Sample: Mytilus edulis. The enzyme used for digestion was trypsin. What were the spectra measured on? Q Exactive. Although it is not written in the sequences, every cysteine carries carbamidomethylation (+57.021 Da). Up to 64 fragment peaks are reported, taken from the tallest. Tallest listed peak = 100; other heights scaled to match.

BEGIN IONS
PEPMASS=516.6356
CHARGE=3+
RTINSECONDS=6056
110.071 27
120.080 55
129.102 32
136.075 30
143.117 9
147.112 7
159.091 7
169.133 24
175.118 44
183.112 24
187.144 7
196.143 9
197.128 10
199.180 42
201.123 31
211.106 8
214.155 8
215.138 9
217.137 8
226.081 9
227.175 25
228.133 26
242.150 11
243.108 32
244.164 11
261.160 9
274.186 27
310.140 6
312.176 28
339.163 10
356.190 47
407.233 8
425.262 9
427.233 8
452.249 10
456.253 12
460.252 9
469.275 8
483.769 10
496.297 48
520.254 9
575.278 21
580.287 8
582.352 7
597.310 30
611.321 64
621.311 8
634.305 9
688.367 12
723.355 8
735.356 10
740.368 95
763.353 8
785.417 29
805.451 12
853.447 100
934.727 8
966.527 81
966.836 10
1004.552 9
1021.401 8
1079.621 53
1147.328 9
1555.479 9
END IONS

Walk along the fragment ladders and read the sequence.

The neutral mass calculated from the precursor m/z 516.6356 and charge 3+ is 1546.885 Da.

The y-ion series, read from the C-terminus, with a start of 19.018 (water plus a proton):
y1 175.118: +156.100 = R
y2 312.176: +137.058 = H
y3 425.262: +113.086 = L/I
y4 496.297: +71.035 = A
y5 611.321: +115.024 = D
y6 740.368: +129.047 = E
y7 853.447: +113.079 = L/I
y8 966.527: +113.080 = L/I
y9 1079.621: +113.094 = L/I
Last y -> MH+ (whole peptide): 468.27 = a stretch of undetermined residues

With a proton (1.007) as the starting point, the b ladder from the N-terminus reads:
b2 228.133: +227.126 = possibly A + R, or L/I + N, or Q + V
b3 356.190: +128.057 = Q
b4 469.275: +113.085 = L/I
b5 582.352: +113.077 = L/I

Combined: [227.126]QLLLLEDALHR. These steps give only the mass of each gap. Mass does not tell L from I, so L stands for either.

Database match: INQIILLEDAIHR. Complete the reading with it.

227.126 Da is IN, whose residues add up to 227.127.
The peptide's calculated mass is 1546.883 Da.

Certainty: confident
Annotation:
175.118 y1
312.176 y2
425.262 y3
496.297 y4
611.321 y5
740.368 y6
853.447 y7
427.233 y7++
966.527 y8
483.769 y8++
1079.621 y9
228.133 b2
356.190 b3
469.275 b4
582.352 b5
211.106 b2-NH3
339.163 b3-NH3
452.249 b4-NH3
199.180 int(II-CO)
214.155 int(QI-CO)
227.175 int(II)
242.150 int(QI)
243.108 int(NQ)
110.071 immonium H